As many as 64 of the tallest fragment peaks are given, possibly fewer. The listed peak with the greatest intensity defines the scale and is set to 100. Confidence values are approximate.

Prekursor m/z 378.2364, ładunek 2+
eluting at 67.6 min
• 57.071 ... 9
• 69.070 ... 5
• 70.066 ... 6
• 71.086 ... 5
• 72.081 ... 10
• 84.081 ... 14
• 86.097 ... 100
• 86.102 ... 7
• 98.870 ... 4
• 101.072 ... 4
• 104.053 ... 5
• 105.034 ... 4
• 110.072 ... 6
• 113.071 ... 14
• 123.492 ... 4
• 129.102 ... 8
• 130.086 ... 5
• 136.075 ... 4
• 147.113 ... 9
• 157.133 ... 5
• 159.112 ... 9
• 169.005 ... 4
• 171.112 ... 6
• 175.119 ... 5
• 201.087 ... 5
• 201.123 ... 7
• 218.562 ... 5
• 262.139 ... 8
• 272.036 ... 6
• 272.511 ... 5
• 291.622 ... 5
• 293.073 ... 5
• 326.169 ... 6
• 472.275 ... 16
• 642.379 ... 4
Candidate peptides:
#1 IGLPLDK	0.99
Mods: none
Monoisotopic mass: 754.4589 Da
Precursor error: -0.9 ppm
Intensity explained: 57%
Bond coverage: 5 of 6
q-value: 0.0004
Protein match: Teichoic acid biosynthesis protein F (BATR1942_15750, A0ABN3ZDI9)
Protein positions: 543-549
Precursor neutral mass: 754.458 Da
Residues whose order the peaks leave open: P4-L5
Explained peaks:
147.113 → y1
262.139 → y2
472.275 → y4
642.379 → y6
171.112 → b2
129.102 → y1-H2O
130.086 → y1-NH3
326.169 → int PLD
70.066 → immonium P
84.081 → immonium K-NH3
86.097 → immonium L/I

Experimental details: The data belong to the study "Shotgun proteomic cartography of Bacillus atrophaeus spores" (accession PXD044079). Organism: Bacillus atrophaeus ATCC 9372. Recorded for this sample: strain: ATCC 9372; material: spores; extract: SDS-PAGE single band, trypsin digest. The protease here was trypsin. Data were collected on Q Exactive HF.